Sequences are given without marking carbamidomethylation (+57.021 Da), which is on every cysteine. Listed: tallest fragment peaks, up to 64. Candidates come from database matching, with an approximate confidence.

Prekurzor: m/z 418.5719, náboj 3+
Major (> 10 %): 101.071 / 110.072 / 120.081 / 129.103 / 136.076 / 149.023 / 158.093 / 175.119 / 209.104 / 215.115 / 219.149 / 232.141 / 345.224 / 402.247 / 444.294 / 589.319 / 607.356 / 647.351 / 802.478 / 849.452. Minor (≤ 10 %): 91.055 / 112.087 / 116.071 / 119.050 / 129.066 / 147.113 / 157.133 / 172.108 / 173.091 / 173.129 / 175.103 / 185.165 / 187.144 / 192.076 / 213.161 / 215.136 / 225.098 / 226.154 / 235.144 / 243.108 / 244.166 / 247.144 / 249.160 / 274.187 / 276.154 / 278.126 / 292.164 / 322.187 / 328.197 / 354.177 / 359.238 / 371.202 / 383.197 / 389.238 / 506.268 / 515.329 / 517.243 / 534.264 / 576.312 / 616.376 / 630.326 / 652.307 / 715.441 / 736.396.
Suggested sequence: LYKGNAYVLGR - 0.99
Calculated monoisotopic mass: 1252.6928 Da
Mass error: +0.8 ppm
Cleavages seen: 7 of 10
Protein: Argininosuccinate synthase (BJF96_g8571, A0A2J8D106)
Residues: 352-362
Observed mass: 1252.694 Da
Order not fixed by the main ion series: L1-K3, G4-N5
Fragment annotation: imm R-17 = 112.09, imm Y = 136.08, y1-17 = 158.09, y1 = 175.12, int. VL-28 = 185.17, int. VL = 213.16, y2-17 = 215.12, y2 = 232.14, int. GNA = 243.11, a2 = 249.16, int. YK = 292.16, y3-17 = 328.20, y3 = 345.22, int. KGNA = 371.20, y4 = 444.29, b5 = 576.31, y5 = 607.36, b6-17 = 630.33, b6 = 647.35, y8 = 849.45

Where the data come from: The sample was taken from Verticillium dahliae JR2. Mycelium grown 5 days in potato dextrose medium; protein extraction, GFP-Trap agarose pull-down, chloroform-methanol extraction, trypsin digest with RapiGest, StageTip cleanup; nanoLC-MS/MS on Q Exactive HF (HCD), MaxQuant/Perseus label-free analysis. Sample details: strain: JR2; material: mycelium; medium: potato dextrose medium; time: 5 days growth; extract: GFP-Trap pull-down eluate. Digest: trypsin. The mass spectrometer used for acquisition was Q Exactive HF. These are deconvoluted peaks, so an ion of higher charge, the precursor included, can appear at its 1+ m/z.